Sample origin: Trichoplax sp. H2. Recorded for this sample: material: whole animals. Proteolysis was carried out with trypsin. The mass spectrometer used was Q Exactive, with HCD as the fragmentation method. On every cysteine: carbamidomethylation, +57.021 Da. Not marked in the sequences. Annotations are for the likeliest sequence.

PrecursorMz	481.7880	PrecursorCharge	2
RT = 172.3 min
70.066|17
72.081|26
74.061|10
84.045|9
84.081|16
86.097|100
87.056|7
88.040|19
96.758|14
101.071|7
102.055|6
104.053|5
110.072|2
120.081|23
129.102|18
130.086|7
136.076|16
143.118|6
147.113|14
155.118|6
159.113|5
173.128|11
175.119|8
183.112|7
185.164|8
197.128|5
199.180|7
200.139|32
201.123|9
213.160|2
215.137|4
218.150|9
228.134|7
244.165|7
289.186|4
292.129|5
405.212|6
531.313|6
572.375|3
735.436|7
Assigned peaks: 84.045: immonium Q-NH3 | 84.081: immonium K-NH3 | 86.097: immonium L/I | 87.056: a1 | 101.071: immonium Q | 129.102: y1-H2O | 130.086: y1-NH3 | 136.076: immonium Y | 147.113: y1 | 200.139: a2 | 201.123: y2-NH3 | 218.150: y2 | 228.134: b2 | 292.129: int. YQ | 405.212: int. LYQ | 572.375: y5 | 735.436: y6
First choice: NLYQLIAK
Certainty: 0.98
Other possibilities: none close
Chemical formula: C45H75N11O12 | Mass error: +1.8 ppm | Explained intensity: 57% | Source protein: L-dopachrome isomerase (TRIADDRAFT_63671, B3RPN5) | Measured neutral mass: 961.561 Da | Residues the ladder does not order: N1-L2, Q4-I6